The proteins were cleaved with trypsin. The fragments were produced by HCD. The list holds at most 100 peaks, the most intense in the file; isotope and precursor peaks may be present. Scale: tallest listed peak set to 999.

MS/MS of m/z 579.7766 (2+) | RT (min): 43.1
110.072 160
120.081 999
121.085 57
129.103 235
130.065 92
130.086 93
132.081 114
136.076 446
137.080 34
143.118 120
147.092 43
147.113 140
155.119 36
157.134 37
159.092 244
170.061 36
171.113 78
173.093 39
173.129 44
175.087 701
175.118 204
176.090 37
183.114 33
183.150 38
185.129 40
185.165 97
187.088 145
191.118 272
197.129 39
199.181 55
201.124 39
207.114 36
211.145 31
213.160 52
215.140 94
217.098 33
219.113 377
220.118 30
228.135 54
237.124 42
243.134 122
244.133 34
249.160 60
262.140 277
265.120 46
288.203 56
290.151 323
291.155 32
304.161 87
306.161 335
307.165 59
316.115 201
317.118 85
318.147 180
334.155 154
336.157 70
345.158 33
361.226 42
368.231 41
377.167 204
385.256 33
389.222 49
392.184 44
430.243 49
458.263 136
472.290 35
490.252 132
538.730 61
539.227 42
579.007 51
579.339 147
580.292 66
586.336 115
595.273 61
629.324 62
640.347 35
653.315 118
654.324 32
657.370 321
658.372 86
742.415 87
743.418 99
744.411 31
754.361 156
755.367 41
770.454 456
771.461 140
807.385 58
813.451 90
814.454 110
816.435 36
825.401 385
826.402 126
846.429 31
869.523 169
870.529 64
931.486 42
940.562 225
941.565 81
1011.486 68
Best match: FWATYIDDK [confident]
PTMs: none
Chemical formula: C56H75N11O16
Monoisotopic mass: 1157.5393 Da
Share of listed intensity explained: 39%
Bonds covered: 8 of 8
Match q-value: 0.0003
Peak identities: 147.113 is y1, 262.140 is y2, 377.167 is y3, 490.252 is y4, 653.315 is y5, 754.361 is y6, 825.401 is y7, 1011.486 is y8, 334.155 is b2, 129.103 is y1-H2O, 130.086 is y1-NH3, 244.133 is y2-H2O, 807.385 is y7-H2O, 306.161 is a2, 318.147 is internal ATY-H2O, 336.157 is internal ATY, 392.184 is internal YID, 120.081 is imm F, 136.076 is imm Y, 159.092 is imm W, 121.085 is imm F isotope, 137.080 is imm Y isotope, 307.165 is a2 isotope, 654.324 is y5 isotope, 755.367 is y6 isotope, 826.402 is y7 isotope
Further peaks fit a co-eluting peptide: AFAVLANSPLR, charge 2, m/z 579.83; its peaks: 175.118 is y1, 219.113 is b2, 288.203 is y2, 290.151 is b3, 385.256 is y3, 389.222 is b4, 472.290 is y4, 586.336 is y5, 657.370 is y6, 770.454 is y7, 869.523 is y8, 940.562 is y9